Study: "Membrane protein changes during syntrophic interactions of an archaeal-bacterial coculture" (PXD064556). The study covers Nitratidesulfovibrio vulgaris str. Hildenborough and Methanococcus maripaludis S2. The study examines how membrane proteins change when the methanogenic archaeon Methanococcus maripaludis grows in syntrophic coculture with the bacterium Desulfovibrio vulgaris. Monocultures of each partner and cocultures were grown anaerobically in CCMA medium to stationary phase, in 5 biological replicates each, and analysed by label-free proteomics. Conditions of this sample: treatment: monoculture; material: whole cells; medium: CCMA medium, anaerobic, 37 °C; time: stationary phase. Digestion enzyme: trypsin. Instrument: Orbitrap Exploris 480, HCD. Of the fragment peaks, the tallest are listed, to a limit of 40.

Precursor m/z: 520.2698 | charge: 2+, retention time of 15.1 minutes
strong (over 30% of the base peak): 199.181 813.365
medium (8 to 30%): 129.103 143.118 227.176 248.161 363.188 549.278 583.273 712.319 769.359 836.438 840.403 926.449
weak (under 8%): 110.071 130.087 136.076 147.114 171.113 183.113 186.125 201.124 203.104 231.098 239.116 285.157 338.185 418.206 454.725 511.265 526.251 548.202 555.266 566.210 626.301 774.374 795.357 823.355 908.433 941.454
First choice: ILTEGYDTK
Assignment confidence: secure, 99%
Molecular formula: C46H74N10O17 | Monoisotopic mass: 1038.5233 Da | Explained intensity: 73% | Cleavages seen: 8 of 8 | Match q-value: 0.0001 | Protein: Ribulose-phosphate 3-epimerase (rpe, Q6LY77) | Protein's organism: Methanococcus maripaludis | Neutral mass: 1038.525 Da | Order taken from the database: none
What each peak is:
129.103  y1-H2O
130.087  y1-NH3
136.076  imm Y
147.114  y1
199.181  a2
203.104  TE-CO internal
227.176  b2
231.098  TE internal
248.161  y2
363.188  y3
454.725  y8-H2O 2+
511.265  precursor-H2O 2+
526.251  y4
583.273  y5
712.319  y6
774.374  b7-H2O
795.357  y7-H2O
813.365  y7
908.433  y8-H2O
926.449  y8
Another precursor seems to contribute: GINVTHVPIAHGEGR (3+), giving b2 171.113, b3 285.157, y4 418.206, y5 555.266, y6 626.301, y8 836.438